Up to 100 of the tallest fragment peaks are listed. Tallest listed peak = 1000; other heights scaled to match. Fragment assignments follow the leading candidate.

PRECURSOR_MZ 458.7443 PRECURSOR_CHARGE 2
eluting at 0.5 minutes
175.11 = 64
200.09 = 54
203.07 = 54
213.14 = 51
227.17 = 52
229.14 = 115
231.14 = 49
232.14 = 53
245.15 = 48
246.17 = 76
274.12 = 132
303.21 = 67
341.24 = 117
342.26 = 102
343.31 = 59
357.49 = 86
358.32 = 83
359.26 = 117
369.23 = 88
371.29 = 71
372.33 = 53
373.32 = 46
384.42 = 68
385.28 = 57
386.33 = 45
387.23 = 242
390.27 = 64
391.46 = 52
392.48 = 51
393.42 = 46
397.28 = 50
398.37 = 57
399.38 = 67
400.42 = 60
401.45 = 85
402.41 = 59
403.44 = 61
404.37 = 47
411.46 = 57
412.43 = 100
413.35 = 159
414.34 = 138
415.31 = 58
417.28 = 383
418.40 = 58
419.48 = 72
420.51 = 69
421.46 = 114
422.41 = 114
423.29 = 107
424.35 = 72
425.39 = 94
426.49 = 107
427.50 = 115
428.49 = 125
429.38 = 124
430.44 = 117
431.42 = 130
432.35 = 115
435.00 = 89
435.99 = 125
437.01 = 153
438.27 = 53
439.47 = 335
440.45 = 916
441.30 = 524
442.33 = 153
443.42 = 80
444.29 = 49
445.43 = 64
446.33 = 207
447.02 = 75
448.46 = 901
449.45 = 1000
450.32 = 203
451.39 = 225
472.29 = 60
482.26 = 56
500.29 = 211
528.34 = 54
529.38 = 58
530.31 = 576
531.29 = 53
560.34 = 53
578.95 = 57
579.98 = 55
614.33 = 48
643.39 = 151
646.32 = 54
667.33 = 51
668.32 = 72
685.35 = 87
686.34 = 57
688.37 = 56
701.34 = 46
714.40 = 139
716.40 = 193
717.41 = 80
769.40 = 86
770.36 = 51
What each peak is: y2 +GR (232.14) | y3 +A (303.21) | y4 +N (417.28) | y5 +L (530.31) | y6 +L (643.39) | y7 +A (714.40) | b2 +SD (203.07) | b3 +A (274.12) | b4 +L (387.23) | b5 +L (500.29) | b6 +N (614.33) | b7 +A (685.35) | b4-H2O (369.23) | b5-H2O (482.26) | b7-H2O (667.33) | b7-NH3 (668.32) | a3 (246.17) | precursor-H2O 2+ (449.45) | y4 M+1 (418.40) | y5 M+1 (531.29)
Candidate: SDALLNAGR, probability 99%
Calculated monoisotopic mass: 915.4774 Da
Precursor error: -3.6 ppm
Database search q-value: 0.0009
Order not fixed by the main ion series: S1-D2, G8-R9

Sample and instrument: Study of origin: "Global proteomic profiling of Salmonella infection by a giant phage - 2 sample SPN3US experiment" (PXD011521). Digested with trypsin. Source instrument: LTQ Orbitrap Velos. Low-resolution MS/MS; allow 0.5 m/z on fragment masses.